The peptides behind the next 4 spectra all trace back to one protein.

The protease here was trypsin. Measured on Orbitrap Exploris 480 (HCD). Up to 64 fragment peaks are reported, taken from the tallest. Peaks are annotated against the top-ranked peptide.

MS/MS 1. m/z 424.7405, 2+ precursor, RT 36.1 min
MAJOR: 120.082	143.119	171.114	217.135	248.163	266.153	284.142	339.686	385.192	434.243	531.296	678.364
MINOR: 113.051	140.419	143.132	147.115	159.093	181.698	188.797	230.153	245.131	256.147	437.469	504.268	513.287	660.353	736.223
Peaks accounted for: 147.12 y_1; 248.16 y_2; 434.24 y_3; 531.30 y_4; 266.15 y_4 2+; 678.36 y_5; 339.69 y_5 2+; 171.11 b_2; 230.15 y_2-H2O; 513.29 y_4-H2O; 660.35 y_5-H2O; 143.12 a_2; 217.14 int. FP-CO; 245.13 int. FP; 256.15 int. PW-CO; 284.14 int. PW; 385.19 int. PWT; 120.08 imm F; 159.09 imm W
Candidate peptides: {"GLFPWTK": "confident"}

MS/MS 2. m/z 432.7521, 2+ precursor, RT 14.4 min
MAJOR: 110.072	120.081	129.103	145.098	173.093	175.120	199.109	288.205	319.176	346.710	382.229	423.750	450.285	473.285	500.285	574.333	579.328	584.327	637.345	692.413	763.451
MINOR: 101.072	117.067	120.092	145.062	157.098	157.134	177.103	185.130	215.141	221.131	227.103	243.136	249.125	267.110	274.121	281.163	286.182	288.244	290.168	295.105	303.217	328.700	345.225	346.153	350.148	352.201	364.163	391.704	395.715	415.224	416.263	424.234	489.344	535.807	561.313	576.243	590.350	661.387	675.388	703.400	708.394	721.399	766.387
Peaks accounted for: 175.12 y_1; 303.22 y_2; 450.29 y_3; 579.33 y_4; 290.17 y_4 2+; 692.41 y_5; 346.71 y_5 2+; 763.45 y_6; 382.23 y_6 2+; 173.09 b_2; 286.18 b_3; 415.22 b_4; 561.31 y_4-H2O; 281.16 y_4-H2O 2+; 675.39 y_5-NH3; 145.10 a_2; 423.75 prec-H2O 2+; 157.13 int. AL-CO; 185.13 int. AL; 215.14 int. LE-CO; 243.14 int. LE; 120.08 imm F
Candidate peptides: {"TALEFKR": "confident"}

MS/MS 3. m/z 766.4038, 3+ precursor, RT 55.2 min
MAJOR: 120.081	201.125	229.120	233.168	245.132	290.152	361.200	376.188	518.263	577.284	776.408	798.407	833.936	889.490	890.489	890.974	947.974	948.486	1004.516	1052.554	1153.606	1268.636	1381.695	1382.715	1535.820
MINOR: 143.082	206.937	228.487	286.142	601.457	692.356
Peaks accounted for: 361.20 y_2; 577.28 y_4; 776.41 y_6; 889.49 y_7; 1052.55 y_8; 1153.61 y_9; 1268.64 y_10; 1381.70 y_11; 798.41 y_13 2+; 833.94 y_14 2+; 947.97 y_16 2+; 1004.52 y_17 2+; 143.08 b_2; 290.15 b_3; 518.26 b_5; 201.13 int. LD-CO; 229.12 int. LD; 286.14 int. ADV; 376.19 int. FLD; 120.08 imm F
Candidate peptides: {"AAFLDIADVIDTYIAKTDWR": "confident"}

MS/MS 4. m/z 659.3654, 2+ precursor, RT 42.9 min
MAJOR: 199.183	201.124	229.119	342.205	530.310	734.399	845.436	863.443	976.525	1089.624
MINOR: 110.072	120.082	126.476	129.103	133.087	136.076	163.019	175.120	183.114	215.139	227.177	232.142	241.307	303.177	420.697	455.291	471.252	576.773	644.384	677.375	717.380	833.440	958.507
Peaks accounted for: 175.12 y_1; 232.14 y_2; 303.18 y_3; 530.31 y_5; 677.38 y_6; 734.40 y_7; 863.44 y_8; 976.53 y_9; 1089.62 y_10; 229.12 b_2; 342.21 b_3; 455.29 b_4; 717.38 y_7-NH3; 845.44 y_8-H2O; 958.51 y_9-H2O; 201.12 a_2; 199.18 int. LL-CO; 227.18 int. LL; 120.08 imm F
Candidate peptides: {"DLLLEGFNLAGR": "confident"}

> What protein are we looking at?
Ribonucleoside triphosphate reductase (C3Y92_19210, A0A4V0YRB8, Solidesulfovibrio carbinolicus).

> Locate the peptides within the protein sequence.
AAFLDIADVIDTYIAKTDWR (98-117), DLLLEGFNLAGR (181-192), TALEFKR (438-444), GLFPWTK (454-460).

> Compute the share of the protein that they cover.
covered=46; length=684 residues; coverage=7%